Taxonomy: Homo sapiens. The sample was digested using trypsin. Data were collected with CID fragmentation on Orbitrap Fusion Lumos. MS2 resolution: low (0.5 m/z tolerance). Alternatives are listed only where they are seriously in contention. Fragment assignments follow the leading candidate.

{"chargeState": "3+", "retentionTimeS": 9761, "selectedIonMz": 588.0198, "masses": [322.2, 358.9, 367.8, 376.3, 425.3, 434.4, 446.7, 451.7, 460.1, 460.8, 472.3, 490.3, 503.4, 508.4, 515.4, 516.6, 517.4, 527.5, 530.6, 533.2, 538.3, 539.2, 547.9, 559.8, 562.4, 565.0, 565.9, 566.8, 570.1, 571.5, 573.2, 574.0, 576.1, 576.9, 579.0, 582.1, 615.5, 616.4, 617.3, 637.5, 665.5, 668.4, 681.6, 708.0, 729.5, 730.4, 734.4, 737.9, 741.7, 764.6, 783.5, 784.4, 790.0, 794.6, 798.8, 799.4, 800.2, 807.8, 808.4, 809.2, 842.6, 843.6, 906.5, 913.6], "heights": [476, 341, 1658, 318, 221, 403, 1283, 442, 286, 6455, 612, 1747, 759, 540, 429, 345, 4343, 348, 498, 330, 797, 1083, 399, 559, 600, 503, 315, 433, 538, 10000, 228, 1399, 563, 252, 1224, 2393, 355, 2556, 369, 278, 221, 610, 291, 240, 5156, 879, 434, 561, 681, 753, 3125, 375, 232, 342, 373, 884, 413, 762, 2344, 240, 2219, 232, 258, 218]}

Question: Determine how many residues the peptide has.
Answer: The peptide is 13 residues long.

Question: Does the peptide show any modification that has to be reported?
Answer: Modified: yes (a TMT 6/10/11-plex tag on the N-terminus).

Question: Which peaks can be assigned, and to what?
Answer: y(4) (515.4), y(5) (616.4), y(6) (729.5), y(7) (842.6), y(8)²⁺ (490.3), y(9)²⁺ (547.9), b(2) (472.3), b(4) (668.4), b(5) (783.5), b(6)²⁺ (460.8), b(7)²⁺ (517.4), b(8)²⁺ (574.0), b(11)²⁺ (737.9), prec-H2O³⁺ (582.1), y(5) 13C (617.3), y(6) 13C (730.4), b(5) 13C (784.4), y(7) 13C (843.6)

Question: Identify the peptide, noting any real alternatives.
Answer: (+229.16)-EIPVDHLITNIIR (prob. 0.99)

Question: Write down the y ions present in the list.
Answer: y4, y5, y6, y7, y8 and y9.

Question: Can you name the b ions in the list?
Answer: b2, b4, b5, b6, b7, b8 and b11.